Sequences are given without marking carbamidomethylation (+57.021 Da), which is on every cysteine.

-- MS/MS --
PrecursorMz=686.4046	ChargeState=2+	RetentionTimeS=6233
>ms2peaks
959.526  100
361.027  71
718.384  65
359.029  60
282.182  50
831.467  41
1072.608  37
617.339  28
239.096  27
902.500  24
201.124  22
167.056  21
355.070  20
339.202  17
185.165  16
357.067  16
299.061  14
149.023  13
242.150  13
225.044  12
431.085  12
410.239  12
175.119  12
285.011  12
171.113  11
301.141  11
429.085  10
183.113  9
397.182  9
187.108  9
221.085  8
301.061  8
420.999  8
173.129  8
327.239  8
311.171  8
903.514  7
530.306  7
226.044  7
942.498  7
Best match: LSVLGAITSVQQR
How sure: almost certain, 99%
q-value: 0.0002; Source protein: Eukaryotic peptide chain release factor subunit 1 (ETF1, P62495); Location: 69-81
Ion assignments: 171.11 is internal-LG | 173.13 is a(2) | 175.12 is y(1) | 183.11 is b(2)-H2O | 187.11 is internal-SV | 201.12 is b(2) | 242.15 is internal-LGA | 282.18 is b(3)-H2O | 530.31 is y(4) | 617.34 is y(5) | 718.38 is y(6) | 831.47 is y(7) | 902.50 is y(8) | 942.50 is y(9)-NH3 | 959.53 is y(9) | 1072.61 is y(10)

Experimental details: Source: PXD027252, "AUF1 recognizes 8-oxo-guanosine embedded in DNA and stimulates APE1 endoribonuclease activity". The analysed material came from Homo sapiens. The digestion used trypsin. The fragmentation method was HCD, and the measurements were made on Q Exactive.